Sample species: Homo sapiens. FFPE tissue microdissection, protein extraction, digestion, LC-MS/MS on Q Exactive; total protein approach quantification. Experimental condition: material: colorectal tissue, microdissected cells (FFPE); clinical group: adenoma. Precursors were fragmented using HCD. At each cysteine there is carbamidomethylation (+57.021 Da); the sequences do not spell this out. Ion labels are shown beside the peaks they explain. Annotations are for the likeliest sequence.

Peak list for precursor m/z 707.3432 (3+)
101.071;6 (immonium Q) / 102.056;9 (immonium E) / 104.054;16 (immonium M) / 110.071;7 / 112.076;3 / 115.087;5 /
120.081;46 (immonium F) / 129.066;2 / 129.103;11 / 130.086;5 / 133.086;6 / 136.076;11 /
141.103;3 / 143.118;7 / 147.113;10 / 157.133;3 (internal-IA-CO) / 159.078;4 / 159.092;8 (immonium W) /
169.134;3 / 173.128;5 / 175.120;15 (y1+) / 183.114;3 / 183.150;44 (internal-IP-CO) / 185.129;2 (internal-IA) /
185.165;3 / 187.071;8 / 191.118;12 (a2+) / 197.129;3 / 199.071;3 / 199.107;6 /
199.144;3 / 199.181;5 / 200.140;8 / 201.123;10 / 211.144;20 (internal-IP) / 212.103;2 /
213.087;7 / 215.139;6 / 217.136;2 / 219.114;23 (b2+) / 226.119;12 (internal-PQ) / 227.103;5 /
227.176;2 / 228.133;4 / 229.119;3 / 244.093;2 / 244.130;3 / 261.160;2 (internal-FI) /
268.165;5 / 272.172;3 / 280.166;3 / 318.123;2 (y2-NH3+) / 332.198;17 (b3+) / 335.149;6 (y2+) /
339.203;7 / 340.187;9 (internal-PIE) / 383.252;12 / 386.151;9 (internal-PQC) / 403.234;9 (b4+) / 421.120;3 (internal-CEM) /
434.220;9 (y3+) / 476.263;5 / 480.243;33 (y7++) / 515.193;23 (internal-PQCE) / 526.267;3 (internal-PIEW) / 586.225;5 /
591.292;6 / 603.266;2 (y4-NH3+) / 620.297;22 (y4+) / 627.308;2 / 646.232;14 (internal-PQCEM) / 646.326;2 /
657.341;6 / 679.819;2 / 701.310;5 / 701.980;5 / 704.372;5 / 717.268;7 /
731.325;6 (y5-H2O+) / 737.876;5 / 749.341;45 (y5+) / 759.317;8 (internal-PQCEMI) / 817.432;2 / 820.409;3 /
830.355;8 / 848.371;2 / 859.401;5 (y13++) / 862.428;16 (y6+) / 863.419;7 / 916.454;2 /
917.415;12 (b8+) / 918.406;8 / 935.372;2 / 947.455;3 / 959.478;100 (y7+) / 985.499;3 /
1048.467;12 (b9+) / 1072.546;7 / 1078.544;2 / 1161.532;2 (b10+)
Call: AFIAPQCEMIPIEWVCR, probability 99%
Molecular formula: C95H146N24O25S3
Cleavages seen: 12 of 16
Protein's organism: Homo sapiens